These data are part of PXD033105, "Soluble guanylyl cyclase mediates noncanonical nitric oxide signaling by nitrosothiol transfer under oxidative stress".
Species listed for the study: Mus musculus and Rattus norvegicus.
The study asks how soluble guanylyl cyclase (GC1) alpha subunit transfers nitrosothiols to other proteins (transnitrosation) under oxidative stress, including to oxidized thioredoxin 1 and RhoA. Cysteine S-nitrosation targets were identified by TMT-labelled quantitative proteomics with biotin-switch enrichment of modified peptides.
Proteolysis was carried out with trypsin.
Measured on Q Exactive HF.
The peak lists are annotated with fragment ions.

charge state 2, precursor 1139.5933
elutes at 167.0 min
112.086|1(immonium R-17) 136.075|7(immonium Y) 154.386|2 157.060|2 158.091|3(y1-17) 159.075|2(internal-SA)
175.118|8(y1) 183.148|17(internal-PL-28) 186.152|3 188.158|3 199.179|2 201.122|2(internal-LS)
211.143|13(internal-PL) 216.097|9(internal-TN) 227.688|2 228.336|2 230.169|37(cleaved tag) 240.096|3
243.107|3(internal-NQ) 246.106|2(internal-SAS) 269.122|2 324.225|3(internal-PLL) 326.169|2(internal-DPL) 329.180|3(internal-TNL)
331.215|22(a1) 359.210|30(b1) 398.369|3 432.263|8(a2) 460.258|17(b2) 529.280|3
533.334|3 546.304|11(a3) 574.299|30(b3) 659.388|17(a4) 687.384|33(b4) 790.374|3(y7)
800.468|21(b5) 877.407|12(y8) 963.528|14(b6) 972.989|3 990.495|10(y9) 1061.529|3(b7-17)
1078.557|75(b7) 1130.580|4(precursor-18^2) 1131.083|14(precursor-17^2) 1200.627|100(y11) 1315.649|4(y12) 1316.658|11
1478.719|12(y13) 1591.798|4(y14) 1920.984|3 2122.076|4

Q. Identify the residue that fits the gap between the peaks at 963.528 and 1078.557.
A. Peak-to-peak difference 115.029; matches aspartate (D), residue mass 115.027.

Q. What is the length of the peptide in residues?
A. A total of 18 residues.

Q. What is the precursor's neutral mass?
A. 2277.172 Da, where the mass equals 2 times (m/z − 1.00728).

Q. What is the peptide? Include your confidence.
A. [+229.1629]-ETNLLYDPLLSASSNQQR, 0.99

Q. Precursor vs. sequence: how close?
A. Theoretical m/z = 1139.5975, thus error = -3.7 ppm.

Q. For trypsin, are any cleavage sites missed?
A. No.